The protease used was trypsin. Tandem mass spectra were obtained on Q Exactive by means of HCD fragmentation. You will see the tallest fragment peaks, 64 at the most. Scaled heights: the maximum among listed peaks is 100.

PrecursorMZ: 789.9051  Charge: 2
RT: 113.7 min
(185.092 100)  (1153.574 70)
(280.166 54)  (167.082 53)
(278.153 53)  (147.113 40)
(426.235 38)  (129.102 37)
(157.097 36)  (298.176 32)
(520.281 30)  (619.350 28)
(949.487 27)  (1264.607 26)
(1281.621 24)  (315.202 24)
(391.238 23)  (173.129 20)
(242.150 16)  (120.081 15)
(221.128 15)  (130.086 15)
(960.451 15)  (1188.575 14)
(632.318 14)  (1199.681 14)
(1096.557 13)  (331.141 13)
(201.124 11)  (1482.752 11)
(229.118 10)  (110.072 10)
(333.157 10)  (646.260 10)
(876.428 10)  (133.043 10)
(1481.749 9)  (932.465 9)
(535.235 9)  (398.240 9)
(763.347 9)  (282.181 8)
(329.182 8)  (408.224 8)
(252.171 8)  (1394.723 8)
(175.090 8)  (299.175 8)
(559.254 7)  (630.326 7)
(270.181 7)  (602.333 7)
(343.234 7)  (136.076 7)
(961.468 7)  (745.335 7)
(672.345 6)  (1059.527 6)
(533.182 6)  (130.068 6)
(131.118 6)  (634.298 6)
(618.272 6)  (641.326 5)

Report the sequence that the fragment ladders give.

The precursor, m/z 789.9051 with charge state 2+, has neutral mass 1577.796 Da.

y series, read from the C-terminus, beginning at water plus a proton (19.018):
y1 147.113: +128.095 = K
y2 278.153: +131.040 = M
y3 391.238: +113.085 = L/I
y4 520.281: +129.043 = E
y5 619.350: +99.069 = V
y(n) 949.487: +330.137 = a gap, left open
y(n) 1096.557: +147.070 = F
y(n) 1153.574: +57.017 = G
y(n) 1281.621: +128.047 = Q
y(n) 1394.723: +113.102 = L/I
y(n) 1481.749: +87.026 = S
Subtract the last y ion from the whole peptide (MH+): 97.05 = P

b ions: N-terminus first, starting mass one proton (1.007):
b2 185.092: +184.085 = tentatively P + S, order unknown
b3 298.176: +113.084 = L/I
b4 426.235: +128.059 = Q
b6 630.326: +204.091 = tentatively F + G, order unknown
b(n) 960.451: +330.125 = a gap, left open
b(n) 1059.527: +99.076 = V
b(n) 1188.575: +129.048 = E
From the last b ion to the whole peptide (MH+ - H2O): 372.22 = a gap, left open

These singly charged ions give only part of the sequence: PSLQGF{330.125}VELMK. L stands for leucine or isoleucine, which have the same mass.

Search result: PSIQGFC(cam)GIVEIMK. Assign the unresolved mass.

The gap of 330.125 is C(cam)GI, calculated 330.136.
The whole peptide comes to 1577.795 Da, against 1577.796 measured.

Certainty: 99%
Peak assignments: 147.113: y1, 278.153: y2, 391.238: y3, 520.281: y4, 619.350: y5, 949.487: y8, 1096.557: y9, 1153.574: y10, 1281.621: y11, 641.326: y11(2+), 1394.723: y12, 1481.749: y13, 185.092: b2, 298.176: b3, 426.235: b4, 630.326: b6, 960.451: b9, 1059.527: b10, 1188.575: b11, 129.102: y1-18, 130.086: y1-17, 932.465: y8-17, 1264.607: y11-17, 632.318: y11-18(2+), 167.082: b2-18, 280.166: b3-18, 408.224: b4-18, 157.097: a2, 270.181: a3, 398.240: a4, 602.333: a6, 173.129: SI-28 internal, 201.124: SI internal, 229.118: VE internal, 242.150: IQ internal, 329.182: SIQ internal, 331.141: C(cam)GI internal, 333.157: QGF internal, 120.081: imm(F), 133.043: imm(C(cam)), 1482.752: y13 iso1